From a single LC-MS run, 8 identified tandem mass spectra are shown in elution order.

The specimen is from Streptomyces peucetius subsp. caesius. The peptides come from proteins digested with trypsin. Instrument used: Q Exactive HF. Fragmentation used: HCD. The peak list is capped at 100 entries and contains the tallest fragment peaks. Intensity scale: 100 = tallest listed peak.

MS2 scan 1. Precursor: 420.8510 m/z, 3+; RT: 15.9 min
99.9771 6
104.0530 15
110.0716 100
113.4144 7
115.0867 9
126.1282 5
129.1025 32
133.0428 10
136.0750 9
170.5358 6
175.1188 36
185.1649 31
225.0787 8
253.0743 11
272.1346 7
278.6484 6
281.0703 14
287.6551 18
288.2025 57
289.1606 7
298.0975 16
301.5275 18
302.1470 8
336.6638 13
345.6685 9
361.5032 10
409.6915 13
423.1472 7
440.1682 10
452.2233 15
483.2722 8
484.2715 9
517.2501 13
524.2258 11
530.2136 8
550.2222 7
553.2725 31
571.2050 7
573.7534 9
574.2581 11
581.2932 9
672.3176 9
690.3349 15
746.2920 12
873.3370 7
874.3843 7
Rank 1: C[Carbamidomethyl]HAAMHTYNR
Posterior probability: 99%
Annotated peaks:
immonium H 110.0716
y1+ 175.1188
y4+ 553.2725
b2+ 298.0975
y3+ 452.2233
y5+ 690.3349
immonium M 104.0530
y5-H2O++ 336.6638
a1+ 133.0428
b4+ 440.1682
y5-H2O+ 672.3176
y5++ 345.6685
immonium Y 136.0750
y2+ 289.1606
y7-H2O+ 874.3843
y2-NH3+ 272.1346
b5+ 571.2050

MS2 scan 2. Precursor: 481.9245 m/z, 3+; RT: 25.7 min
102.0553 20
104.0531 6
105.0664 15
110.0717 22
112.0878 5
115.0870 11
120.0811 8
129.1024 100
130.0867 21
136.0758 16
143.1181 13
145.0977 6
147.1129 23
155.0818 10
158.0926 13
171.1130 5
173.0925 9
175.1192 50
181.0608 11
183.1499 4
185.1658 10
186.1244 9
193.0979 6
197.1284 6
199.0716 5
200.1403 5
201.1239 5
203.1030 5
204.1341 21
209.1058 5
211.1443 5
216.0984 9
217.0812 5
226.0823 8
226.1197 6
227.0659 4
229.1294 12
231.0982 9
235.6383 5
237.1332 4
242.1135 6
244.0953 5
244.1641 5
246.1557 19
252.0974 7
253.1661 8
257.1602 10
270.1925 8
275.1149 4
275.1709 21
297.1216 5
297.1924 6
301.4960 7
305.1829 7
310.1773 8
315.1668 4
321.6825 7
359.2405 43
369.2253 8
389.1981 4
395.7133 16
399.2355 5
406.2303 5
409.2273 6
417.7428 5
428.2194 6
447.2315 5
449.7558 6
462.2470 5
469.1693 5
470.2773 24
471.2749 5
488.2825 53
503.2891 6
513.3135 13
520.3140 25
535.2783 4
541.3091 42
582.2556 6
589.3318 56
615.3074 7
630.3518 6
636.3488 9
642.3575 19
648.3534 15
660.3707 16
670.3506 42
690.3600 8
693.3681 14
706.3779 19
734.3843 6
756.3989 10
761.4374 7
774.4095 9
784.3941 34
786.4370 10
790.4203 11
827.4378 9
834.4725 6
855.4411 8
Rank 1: LREAAENATELAR
Posterior probability: 99%
Annotated peaks:
y5+ 589.3318
y4+ 488.2825
y1+ 175.1192
y3+ 359.2405
b5+ 541.3091
b6+ 670.3506
b7+ 784.3941
b4+ 470.2773
immonium E 102.0553
y2+ 246.1557
y6-H2O+ 642.3575
y6+ 660.3707
a5+ 513.3135
y1-NH3+ 158.0926
y2-NH3+ 229.1294
y7-H2O+ 756.3989
y7+ 774.4095
b2+ 270.1925
b2-NH3+ 253.1661
y6-H2O++ 321.6825
b8++ 428.2194
immonium R-NH3 112.0878
b3+ 399.2355
b4++ 235.6383
Probable co-eluting peptide: SQDSEHLLETTGK (3+), giving y1+ 147.1129, y2+ 204.1341, b2+ 216.0984, y3+ 305.1829, y4+ 406.2303, y6+ 648.3534, y7+ 761.4374

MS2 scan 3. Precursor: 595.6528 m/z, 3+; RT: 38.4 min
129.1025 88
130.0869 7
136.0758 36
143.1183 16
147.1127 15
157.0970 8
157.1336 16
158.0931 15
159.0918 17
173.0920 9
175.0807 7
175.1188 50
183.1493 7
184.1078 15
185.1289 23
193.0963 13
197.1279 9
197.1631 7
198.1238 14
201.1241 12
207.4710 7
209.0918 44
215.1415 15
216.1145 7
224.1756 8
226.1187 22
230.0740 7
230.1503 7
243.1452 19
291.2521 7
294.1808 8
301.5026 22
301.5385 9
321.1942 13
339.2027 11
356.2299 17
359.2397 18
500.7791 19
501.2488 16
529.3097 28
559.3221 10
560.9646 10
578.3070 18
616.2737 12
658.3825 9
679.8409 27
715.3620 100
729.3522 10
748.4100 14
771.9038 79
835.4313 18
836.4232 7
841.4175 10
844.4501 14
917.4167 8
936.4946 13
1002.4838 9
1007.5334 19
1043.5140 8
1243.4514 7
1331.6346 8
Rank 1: NKLAGWDRGEVAELAR
Posterior probability: 99%
Annotated peaks:
y13++ 715.3620
y14++ 771.9038
y1+ 175.1188
y12++ 679.8409
b2-NH3+ 226.1187
y9++ 500.7791
b2+ 243.1452
y3+ 359.2397
immonium W 159.0918
b3+ 356.2299
y1-NH3+ 158.0931
y8+ 844.4501
b3-NH3+ 339.2027
y5+ 559.3221
y6+ 658.3825

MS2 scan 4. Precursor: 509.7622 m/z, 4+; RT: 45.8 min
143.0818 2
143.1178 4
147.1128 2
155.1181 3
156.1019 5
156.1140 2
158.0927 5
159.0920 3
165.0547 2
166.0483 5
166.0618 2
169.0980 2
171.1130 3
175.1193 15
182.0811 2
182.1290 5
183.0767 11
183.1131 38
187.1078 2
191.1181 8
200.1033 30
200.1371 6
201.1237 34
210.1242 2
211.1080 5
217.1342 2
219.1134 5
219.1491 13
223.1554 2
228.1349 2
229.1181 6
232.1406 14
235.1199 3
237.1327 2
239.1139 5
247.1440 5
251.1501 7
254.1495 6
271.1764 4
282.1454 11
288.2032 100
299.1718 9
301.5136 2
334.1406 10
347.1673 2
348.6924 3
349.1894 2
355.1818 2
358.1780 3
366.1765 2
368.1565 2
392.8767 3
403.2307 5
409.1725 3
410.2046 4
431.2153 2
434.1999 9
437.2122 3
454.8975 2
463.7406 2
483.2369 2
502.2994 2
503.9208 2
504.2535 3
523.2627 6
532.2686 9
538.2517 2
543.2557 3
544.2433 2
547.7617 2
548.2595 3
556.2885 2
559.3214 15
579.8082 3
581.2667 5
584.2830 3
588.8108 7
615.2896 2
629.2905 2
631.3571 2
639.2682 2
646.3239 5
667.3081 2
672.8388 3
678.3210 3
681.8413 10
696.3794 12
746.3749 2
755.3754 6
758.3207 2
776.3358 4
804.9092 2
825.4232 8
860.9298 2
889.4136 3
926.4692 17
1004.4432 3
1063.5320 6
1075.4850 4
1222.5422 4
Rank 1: EVAQVFADLHTEHGVDLR
Posterior probability: 99%
Annotated peaks:
y2+ 288.2032
a2+ 201.1237
int AQ 200.1033
y8+ 926.4692
y1+ 175.1193
y5+ 559.3214
int VF-CO 219.1491
y6+ 696.3794
b3-H2O+ 282.1454
int FAD 334.1406
y12++ 681.8413
y9++ 532.2686
int VAQ 299.1718
y7+ 825.4232
int FA-CO 191.1181
y10++ 588.8108
int LH 251.1501
y9-H2O++ 523.2627
y13++ 755.3754
y9+ 1063.5320
b2+ 229.1181
y3+ 403.2307
b2-H2O+ 211.1080
y11++ 646.3239
int VF 247.1440
int FA 219.1134
y1-NH3+ 158.0927
int HT 239.1139
int VA-CO 143.1178
y2-NH3+ 271.1764
b4-H2O+ 410.2046
y10-H2O++ 579.8082
y10+++ 392.8767
y12-H2O++ 672.8388
int ADLH 437.2122
int VA 171.1130
y6++ 348.6924
y13+++ iso1 504.2535
y8++ 463.7406
y12+++ 454.8975
int DLH 366.1765
y14++ 804.9092
y9+++ 355.1818
y11+++ 431.2153
int LH-CO 223.1554
y13-H2O++ 746.3749
int HTE 368.1565
y13+++ 503.9208
y4+ 502.2994
int QV 228.1349

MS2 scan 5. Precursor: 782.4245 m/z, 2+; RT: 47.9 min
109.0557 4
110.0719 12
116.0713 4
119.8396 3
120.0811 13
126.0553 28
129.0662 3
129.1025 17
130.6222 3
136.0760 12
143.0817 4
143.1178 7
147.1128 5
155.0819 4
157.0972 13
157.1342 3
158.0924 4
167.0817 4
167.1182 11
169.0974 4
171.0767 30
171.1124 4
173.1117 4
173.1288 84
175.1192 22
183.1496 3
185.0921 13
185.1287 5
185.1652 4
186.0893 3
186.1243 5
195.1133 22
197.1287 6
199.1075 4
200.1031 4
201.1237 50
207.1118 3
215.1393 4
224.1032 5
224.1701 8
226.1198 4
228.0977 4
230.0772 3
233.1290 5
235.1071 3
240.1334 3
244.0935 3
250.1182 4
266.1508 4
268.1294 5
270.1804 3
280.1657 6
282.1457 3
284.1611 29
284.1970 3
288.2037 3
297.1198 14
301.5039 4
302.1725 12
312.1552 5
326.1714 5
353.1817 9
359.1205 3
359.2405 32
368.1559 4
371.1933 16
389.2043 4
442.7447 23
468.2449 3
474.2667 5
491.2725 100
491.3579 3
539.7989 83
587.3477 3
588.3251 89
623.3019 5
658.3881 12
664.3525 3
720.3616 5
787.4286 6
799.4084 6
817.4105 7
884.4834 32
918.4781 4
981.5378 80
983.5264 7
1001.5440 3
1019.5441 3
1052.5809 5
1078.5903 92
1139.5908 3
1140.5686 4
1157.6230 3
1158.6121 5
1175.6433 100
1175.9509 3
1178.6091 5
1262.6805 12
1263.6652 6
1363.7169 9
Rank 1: SITSPPPPEALDALR
Posterior probability: 99%
Annotated peaks:
y9++ 491.2725
y11+ 1175.6433
y10+ 1078.5903
y11++ 588.3251
a2+ 173.1288
y10++ 539.7989
y9+ 981.5378
b2+ 201.1237
y8+ 884.4834
y3+ 359.2405
b3-H2O+ 284.1611
y8++ 442.7447
y1+ 175.1192
int PP 195.1133
b4-H2O+ 371.1933
int SP 185.0921
int SP-CO 157.0972
b3+ 302.1725
y6+ 658.3881
y12+ 1262.6805
int PP-CO 167.1182
y13+ 1363.7169
int IT-H2O 197.1287
y7+ 787.4286
int AL 185.1287
y11-NH3+ 1158.6121
int PPEALD 623.3019
y4+ 474.2667
int IT 215.1393
int SP-H2O 167.0817
b4+ 389.2043
y1-NH3+ 158.0924
int SPP 282.1457
b5-H2O+ 468.2449
int AL-CO 157.1342
y2+ 288.2037
y5+ 587.3477
y11-H2O+ 1157.6230

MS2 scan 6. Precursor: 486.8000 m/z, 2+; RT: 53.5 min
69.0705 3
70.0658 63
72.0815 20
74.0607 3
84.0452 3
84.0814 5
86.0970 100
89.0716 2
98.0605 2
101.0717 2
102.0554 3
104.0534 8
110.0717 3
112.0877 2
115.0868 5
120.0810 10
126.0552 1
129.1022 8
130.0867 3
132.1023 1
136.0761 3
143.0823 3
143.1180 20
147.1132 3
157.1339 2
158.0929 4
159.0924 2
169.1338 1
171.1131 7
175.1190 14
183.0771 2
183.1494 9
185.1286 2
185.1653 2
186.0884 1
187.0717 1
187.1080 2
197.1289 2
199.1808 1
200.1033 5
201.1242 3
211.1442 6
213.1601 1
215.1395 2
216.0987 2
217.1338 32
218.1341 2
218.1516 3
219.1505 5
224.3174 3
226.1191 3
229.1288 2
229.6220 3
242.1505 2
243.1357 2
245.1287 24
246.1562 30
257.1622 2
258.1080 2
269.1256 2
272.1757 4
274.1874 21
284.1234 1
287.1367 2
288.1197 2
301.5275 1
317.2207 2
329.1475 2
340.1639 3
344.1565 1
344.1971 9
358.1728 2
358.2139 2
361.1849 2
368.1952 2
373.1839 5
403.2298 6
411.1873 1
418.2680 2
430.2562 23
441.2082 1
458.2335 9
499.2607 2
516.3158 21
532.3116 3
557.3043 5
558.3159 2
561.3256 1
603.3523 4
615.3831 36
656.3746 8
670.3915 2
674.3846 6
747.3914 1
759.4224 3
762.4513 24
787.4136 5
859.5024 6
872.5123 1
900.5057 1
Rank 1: IPFVIEVR
Posterior probability: 99%
Annotated peaks:
immonium L/I 86.0970
immonium P 70.0658
y5+ 615.3831
int PF-CO 217.1338
int PF 245.1287
y6+ 762.4513
y7++ 430.2562
y4+ 516.3158
y2+ 274.1874
immonium V 72.0815
y1+ 175.1190
immonium F 120.0810
a2+ 183.1494
int PFV 344.1971
b2+ 211.1442
y7+ 859.5024
y3+ 403.2298
y1-NH3+ 158.0929
immonium E-H2O 84.0452
immonium E 102.0554
y2-NH3+ 257.1622
int VI-CO 185.1653
immonium R-NH3 112.0877
int IE 243.1357
b3+ 358.2139
int IE-CO 215.1395
int VI 213.1601

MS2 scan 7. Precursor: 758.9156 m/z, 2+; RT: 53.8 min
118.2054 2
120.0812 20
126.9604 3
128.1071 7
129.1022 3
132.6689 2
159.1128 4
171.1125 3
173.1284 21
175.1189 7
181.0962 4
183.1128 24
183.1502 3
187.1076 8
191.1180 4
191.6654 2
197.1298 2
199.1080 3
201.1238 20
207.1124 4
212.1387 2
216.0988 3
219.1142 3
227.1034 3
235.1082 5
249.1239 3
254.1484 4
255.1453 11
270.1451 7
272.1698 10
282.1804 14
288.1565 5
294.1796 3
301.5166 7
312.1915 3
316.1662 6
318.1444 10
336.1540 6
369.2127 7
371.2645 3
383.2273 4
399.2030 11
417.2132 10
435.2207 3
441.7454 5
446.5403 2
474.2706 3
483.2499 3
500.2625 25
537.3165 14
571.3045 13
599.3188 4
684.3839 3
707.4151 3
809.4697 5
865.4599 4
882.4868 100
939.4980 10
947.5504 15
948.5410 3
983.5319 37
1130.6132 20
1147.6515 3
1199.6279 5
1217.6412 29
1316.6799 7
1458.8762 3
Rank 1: VTVSFTPTLAPMPR
Posterior probability: 99%
Annotated peaks:
y8+ 882.4868
y9+ 983.5319
y11+ 1217.6412
y4+ 500.2625
b2-H2O+ 183.1128
a2+ 173.1284
b2+ 201.1238
immonium F 120.0812
y10+ 1130.6132
b3-H2O+ 282.1804
y5+ 571.3045
y2-NH3+ 255.1453
y2+ 272.1698
int SFT-H2O 318.1444
int VS 187.1076
b4-H2O+ 369.2127
y1+ 175.1189
int TVS-H2O 270.1451
y12+ 1316.6799
int SFT 336.1540
int SF 235.1082
y8++ 441.7454
int TVS 288.1565
y11-H2O+ 1199.6279
int SF-CO 207.1124
int PTLA 383.2273
int VS-CO 159.1128
y8-NH3+ 865.4599
int TP-H2O 181.0962
int FT 249.1239
int TP-CO 171.1125
int TP 199.1080
int TVSF 435.2207
y6+ 684.3839
int PTL-H2O 294.1796
int PTL 312.1915

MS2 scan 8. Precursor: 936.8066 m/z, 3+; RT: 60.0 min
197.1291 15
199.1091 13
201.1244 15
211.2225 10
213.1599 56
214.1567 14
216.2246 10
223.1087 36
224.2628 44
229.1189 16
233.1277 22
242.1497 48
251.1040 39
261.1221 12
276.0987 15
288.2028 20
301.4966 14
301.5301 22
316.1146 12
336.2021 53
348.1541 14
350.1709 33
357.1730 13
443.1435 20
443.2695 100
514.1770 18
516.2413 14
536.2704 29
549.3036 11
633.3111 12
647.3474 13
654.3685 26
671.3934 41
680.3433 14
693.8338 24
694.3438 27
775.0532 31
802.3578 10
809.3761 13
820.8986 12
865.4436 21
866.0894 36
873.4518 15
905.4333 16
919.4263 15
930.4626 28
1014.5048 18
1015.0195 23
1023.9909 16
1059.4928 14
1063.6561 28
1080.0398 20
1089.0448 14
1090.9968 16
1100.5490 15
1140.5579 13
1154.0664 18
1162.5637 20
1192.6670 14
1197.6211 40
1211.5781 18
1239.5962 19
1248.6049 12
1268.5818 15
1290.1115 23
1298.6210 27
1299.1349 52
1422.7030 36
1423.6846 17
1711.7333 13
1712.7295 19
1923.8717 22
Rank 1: LVTGDFLEYLRDEC[Carbamidomethyl]PDTLPTAARR
Posterior probability: 90%
Annotated peaks:
y8++ 443.2695
b2+ 213.1599
y6++ 336.2021
y6+ 671.3934
y22+++ 866.0894
b12+ 1422.7030
y22++ 1298.6210
y6-NH3+ 654.3685
y12++ 693.8338
y22-NH3++ 1290.1115
b16+ 1923.8717
y18-NH3++ 1080.0398
b22++ 1239.5962
y14-NH3++ 820.8986
y10++ 549.3036